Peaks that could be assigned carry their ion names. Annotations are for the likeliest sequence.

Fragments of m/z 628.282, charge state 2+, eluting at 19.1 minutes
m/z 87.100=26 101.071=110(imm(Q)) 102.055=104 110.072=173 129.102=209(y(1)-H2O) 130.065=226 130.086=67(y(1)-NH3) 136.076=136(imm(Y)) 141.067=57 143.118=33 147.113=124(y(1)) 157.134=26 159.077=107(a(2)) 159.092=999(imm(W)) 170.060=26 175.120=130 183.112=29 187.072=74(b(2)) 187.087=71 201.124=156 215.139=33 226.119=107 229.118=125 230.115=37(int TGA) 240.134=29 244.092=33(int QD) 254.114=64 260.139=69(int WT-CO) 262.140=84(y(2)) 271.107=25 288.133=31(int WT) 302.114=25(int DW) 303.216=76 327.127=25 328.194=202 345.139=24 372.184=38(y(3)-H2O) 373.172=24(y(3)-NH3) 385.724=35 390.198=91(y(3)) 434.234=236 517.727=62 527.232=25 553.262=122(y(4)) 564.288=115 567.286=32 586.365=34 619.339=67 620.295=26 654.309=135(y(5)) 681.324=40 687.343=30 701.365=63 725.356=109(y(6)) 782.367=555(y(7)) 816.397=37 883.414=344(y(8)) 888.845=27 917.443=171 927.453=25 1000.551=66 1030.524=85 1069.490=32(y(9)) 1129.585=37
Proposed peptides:
- ADWTGATYQDK, probability 0.99
Modifications: none
Monoisotopic mass: 1254.5517 Da
Explained intensity: 54%
Cleavages seen: 9 of 10
Organism: Homo sapiens
Observed mass: 1254.549 Da

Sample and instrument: Sample organism: Homo sapiens. Sample conditions: run type: fraction series; strain: MHCC97H; material: cells; health: hepatocellular carcinoma; method: Q Exactive, data-dependent LC-MS/MS; fraction: fraction 20. Dissociation method: HCD.